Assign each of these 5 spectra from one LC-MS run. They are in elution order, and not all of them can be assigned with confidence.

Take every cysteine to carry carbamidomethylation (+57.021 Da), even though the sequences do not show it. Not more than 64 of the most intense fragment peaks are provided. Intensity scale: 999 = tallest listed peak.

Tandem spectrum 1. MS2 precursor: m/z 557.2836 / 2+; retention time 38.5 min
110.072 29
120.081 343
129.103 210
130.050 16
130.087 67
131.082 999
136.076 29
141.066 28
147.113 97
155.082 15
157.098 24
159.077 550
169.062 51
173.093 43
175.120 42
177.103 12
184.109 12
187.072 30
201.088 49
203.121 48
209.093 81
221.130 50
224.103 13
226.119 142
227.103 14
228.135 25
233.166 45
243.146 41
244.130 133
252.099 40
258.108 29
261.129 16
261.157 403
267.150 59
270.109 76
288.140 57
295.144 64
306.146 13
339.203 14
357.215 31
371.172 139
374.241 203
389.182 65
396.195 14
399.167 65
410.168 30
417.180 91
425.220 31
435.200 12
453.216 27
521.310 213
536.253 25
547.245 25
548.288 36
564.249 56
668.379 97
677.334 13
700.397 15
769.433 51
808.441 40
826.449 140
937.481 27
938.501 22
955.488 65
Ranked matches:
- SAEGTFFINK	secure
Error: +2.2 ppm | Share of listed intensity explained: 76% | Bonds covered: 8 of 9 | Measured neutral mass: 1112.553 Da | Residues whose order the peaks leave open: S1-A2
Interpreted peaks:
110.072 29 ?
120.081 343 immonium F
129.103 210 y1-H2O
130.050 16 ?
130.087 67 y1-NH3
131.082 999 a2
136.076 29 ?
141.066 28 b2-H2O
147.113 97 y1
155.082 15 ?
157.098 24 ?
159.077 550 b2
169.062 51 internal EG-H2O
173.093 43 internal AE-CO
175.120 42 ?
177.103 12 ?
184.109 12 ?
187.072 30 internal EG
201.088 49 internal AE
203.121 48 ?
209.093 81 ?
221.130 50 ?
224.103 13 ?
226.119 142 ?
227.103 14 ?
228.135 25 internal IN
233.166 45 ?
243.146 41 y2-H2O
244.130 133 y2-NH3
252.099 40 ?
258.108 29 internal AEG
261.129 16 ?
261.157 403 y2
267.150 59 internal FF-CO
270.109 76 b3-H2O
288.140 57 ?
295.144 64 internal FF
306.146 13 internal GTF
339.203 14 ?
357.215 31 y3-NH3
371.172 139 ?
374.241 203 y3
389.182 65 ?
396.195 14 internal TFF
399.167 65 ?
410.168 30 ?
417.180 91 ?
425.220 31 ?
435.200 12 ?
453.216 27 internal GTFF
521.310 213 y4
536.253 25 ?
547.245 25 ?
548.288 36 ?
564.249 56 ?
668.379 97 y5
677.334 13 ?
700.397 15 ?
769.433 51 y6
808.441 40 y7-H2O
826.449 140 y7
937.481 27 y8-H2O
938.501 22 ?
955.488 65 y8

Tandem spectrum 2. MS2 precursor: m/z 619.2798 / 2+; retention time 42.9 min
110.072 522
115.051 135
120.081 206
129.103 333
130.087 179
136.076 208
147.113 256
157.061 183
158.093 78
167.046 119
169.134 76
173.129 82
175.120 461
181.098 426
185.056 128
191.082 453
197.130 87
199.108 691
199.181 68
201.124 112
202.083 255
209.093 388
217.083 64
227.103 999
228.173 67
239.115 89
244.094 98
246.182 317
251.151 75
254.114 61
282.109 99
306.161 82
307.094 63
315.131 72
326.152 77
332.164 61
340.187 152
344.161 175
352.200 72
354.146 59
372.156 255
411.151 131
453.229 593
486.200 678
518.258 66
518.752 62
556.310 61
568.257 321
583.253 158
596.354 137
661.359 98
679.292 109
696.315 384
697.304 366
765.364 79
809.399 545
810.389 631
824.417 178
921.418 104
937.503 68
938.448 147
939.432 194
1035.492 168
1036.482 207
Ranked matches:
- SN(deam)PEIQDFMR	uncertain
- SNPEIQ(deam)DFMR	uncertain
Localization is not certain.
Measured neutral mass: 1236.545 Da
Interpreted peaks for the first candidate:
110.072 522 ?
115.051 135 ?
120.081 206 immonium F
129.103 333 ?
130.087 179 ?
136.076 208 ?
147.113 256 ?
157.061 183 ?
158.093 78 y1-NH3
167.046 119 ?
169.134 76 ?
173.129 82 ?
175.120 461 y1
181.098 426 ?
185.056 128 b2-H2O
191.082 453 ?
197.130 87 ?
199.108 691 ?
199.181 68 ?
201.124 112 ?
202.083 255 ?
209.093 388 ?
217.083 64 ?
227.103 999 ?
228.173 67 ?
239.115 89 ?
244.094 98 ?
246.182 317 ?
251.151 75 ?
254.114 61 ?
282.109 99 b3-H2O
306.161 82 y2
307.094 63 ?
315.131 72 ?
326.152 77 ?
332.164 61 ?
340.187 152 internal PEI
344.161 175 ?
352.200 72 ?
354.146 59 ?
372.156 255 ?
411.151 131 b4-H2O
453.229 593 y3
486.200 678 ?
518.258 66 ?
518.752 62 ?
556.310 61 ?
568.257 321 y4
583.253 158 ?
596.354 137 ?
661.359 98 ?
679.292 109 y5-NH3
696.315 384 y5
697.304 366 ?
765.364 79 ?
809.399 545 y6
810.389 631 ?
824.417 178 ?
921.418 104 y7-NH3
937.503 68 ?
938.448 147 y7
939.432 194 ?
1035.492 168 y8
1036.482 207 ?

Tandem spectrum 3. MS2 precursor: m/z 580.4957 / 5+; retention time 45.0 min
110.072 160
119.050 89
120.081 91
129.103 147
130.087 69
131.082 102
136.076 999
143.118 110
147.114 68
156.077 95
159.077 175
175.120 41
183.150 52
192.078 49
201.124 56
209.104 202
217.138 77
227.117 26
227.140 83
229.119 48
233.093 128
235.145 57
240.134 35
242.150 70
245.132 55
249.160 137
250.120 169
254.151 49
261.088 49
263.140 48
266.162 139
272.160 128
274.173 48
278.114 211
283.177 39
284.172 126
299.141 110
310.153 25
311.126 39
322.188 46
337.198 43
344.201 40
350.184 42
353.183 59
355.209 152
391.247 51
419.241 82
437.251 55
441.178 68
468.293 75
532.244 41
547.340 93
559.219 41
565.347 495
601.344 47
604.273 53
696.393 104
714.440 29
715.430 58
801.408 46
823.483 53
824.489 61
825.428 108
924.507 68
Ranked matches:
- TGLYNYYDDEKEKLQIVEMPLAHK as its M+1 isotope	probable
Share of listed intensity explained: 67% | Bonds covered: 10 of 23 | Measured neutral mass: 2897.442 Da (M+1 peak) | Residues whose order the peaks leave open: T1-G2, Y4-I16
Interpreted peaks:
110.072 160 immonium H
119.050 89 ?
120.081 91 ?
129.103 147 y1-H2O
130.087 69 y1-NH3
131.082 102 a2
136.076 999 immonium Y
143.118 110 ?
147.114 68 y1
156.077 95 ?
159.077 175 b2
175.120 41 ?
183.150 52 ?
192.078 49 ?
201.124 56 internal VE-CO
209.104 202 internal AH
217.138 77 ?
227.117 26 ?
227.140 83 ?
229.119 48 internal VE
233.093 128 ?
235.145 57 ?
240.134 35 ?
242.150 70 internal LQ
245.132 55 ?
249.160 137 ?
250.120 169 internal YN-CO
254.151 49 b3-H2O
261.088 49 ?
263.140 48 ?
266.162 139 y2-H2O
272.160 128 b3
274.173 48 ?
278.114 211 internal YN
283.177 39 y5++
284.172 126 y2
299.141 110 ?
310.153 25 ?
311.126 39 ?
322.188 46 internal LAH
337.198 43 y3-H2O
344.201 40 ?
350.184 42 ?
353.183 59 ?
355.209 152 y3
391.247 51 ?
419.241 82 internal PLAH
437.251 55 ?
441.178 68 internal YNY
468.293 75 y4
532.244 41 b5-NH3
547.340 93 ?
559.219 41 ?
565.347 495 y5
601.344 47 ?
604.273 53 ?
696.393 104 y6
714.440 29 ?
715.430 58 ?
801.408 46 ?
823.483 53 y14-H2O++
824.489 61 ?
825.428 108 y7
924.507 68 y8

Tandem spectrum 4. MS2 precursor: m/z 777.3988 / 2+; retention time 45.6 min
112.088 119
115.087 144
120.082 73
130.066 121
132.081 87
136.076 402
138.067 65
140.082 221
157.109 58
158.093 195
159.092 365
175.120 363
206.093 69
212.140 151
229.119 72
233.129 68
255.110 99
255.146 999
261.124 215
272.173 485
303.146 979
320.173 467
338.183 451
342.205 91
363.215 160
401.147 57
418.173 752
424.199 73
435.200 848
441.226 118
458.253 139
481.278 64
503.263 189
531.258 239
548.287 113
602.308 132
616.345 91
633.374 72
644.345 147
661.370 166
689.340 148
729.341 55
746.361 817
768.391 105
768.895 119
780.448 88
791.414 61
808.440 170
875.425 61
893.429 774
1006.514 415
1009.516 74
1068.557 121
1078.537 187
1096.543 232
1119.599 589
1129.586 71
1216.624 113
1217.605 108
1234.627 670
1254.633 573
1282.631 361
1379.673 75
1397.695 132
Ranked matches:
- YRDLLFGSGSWPR	secure
Error: +2.8 ppm | Share of listed intensity explained: 84% | Bonds covered: 11 of 12 | Measured neutral mass: 1552.783 Da | Residues whose order the peaks leave open: Y1-R2
Interpreted peaks:
112.088 119 immonium R-NH3
115.087 144 ?
120.082 73 immonium F
130.066 121 ?
132.081 87 ?
136.076 402 immonium Y
138.067 65 ?
140.082 221 ?
157.109 58 y1-H2O
158.093 195 y1-NH3
159.092 365 immonium W
175.120 363 y1
206.093 69 ?
212.140 151 ?
229.119 72 internal DL
233.129 68 ?
255.110 99 ?
255.146 999 y2-NH3
261.124 215 ?
272.173 485 y2
303.146 979 b2-NH3
320.173 467 b2
338.183 451 ?
342.205 91 internal DLL
363.215 160 ?
401.147 57 ?
418.173 752 b3-NH3
424.199 73 ?
435.200 848 b3
441.226 118 y3-NH3
458.253 139 y3
481.278 64 ?
503.263 189 ?
531.258 239 b4-NH3
548.287 113 b4
602.308 132 y5
616.345 91 ?
633.374 72 a5
644.345 147 b5-NH3
661.370 166 b5
689.340 148 y6
729.341 55 y7-NH3
746.361 817 y7
768.391 105 p-H2O++
768.895 119 p-H2O++ 13C
780.448 88 a6
791.414 61 b6-NH3
808.440 170 b6
875.425 61 y8-H2O
893.429 774 y8
1006.514 415 y9
1009.516 74 b9
1068.557 121 a10
1078.537 187 b10-H2O
1096.543 232 b10
1119.599 589 y10
1129.586 71 ?
1216.624 113 y11-H2O
1217.605 108 y11-NH3
1234.627 670 y11
1254.633 573 a11
1282.631 361 b11
1379.673 75 b12
1397.695 132 ?

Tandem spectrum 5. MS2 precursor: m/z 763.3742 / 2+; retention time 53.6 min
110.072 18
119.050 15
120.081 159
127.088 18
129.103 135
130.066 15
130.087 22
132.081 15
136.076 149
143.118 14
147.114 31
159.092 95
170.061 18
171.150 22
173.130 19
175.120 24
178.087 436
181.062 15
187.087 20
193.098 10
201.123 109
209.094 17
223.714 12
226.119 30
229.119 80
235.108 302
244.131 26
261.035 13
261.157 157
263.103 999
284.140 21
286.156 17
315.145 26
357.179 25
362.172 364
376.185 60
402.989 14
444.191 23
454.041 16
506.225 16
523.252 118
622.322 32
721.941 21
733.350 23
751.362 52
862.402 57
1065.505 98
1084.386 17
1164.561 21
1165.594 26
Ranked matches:
- (ac)-GYVVWQEVFDNK	secure
Error: +5.9 ppm | Share of listed intensity explained: 79% | Bonds covered: 9 of 11 | Measured neutral mass: 1524.734 Da | Residues whose order the peaks leave open: G1-Y2, W5-Q6
Interpreted peaks:
110.072 18 ?
119.050 15 ?
120.081 159 immonium F
127.088 18 ?
129.103 135 y1-H2O
130.066 15 ?
130.087 22 y1-NH3
132.081 15 ?
136.076 149 immonium Y
143.118 14 ?
147.114 31 y1
159.092 95 immonium W
170.061 18 ?
171.150 22 ?
173.130 19 ?
175.120 24 ?
178.087 436 ?
181.062 15 ?
187.087 20 ?
193.098 10 ?
201.123 109 internal EV-CO
209.094 17 ?
223.714 12 ?
226.119 30 ?
229.119 80 internal EV
235.108 302 a2
244.131 26 y2-NH3
261.035 13 ?
261.157 157 y2
263.103 999 b2
284.140 21 ?
286.156 17 internal VW
315.145 26 internal WQ
357.179 25 internal QEV
362.172 364 b3
376.185 60 y3
402.989 14 ?
444.191 23 internal WQE
454.041 16 ?
506.225 16 y4-NH3
523.252 118 y4
622.322 32 y5
721.941 21 ?
733.350 23 y6-H2O
751.362 52 y6
862.402 57 y7-NH3
1065.505 98 y8
1084.386 17 ?
1164.561 21 y9
1165.594 26 ?

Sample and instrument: Sample organism: Homo sapiens. Proteolysis was carried out with trypsin. Peptides were fragmented with HCD.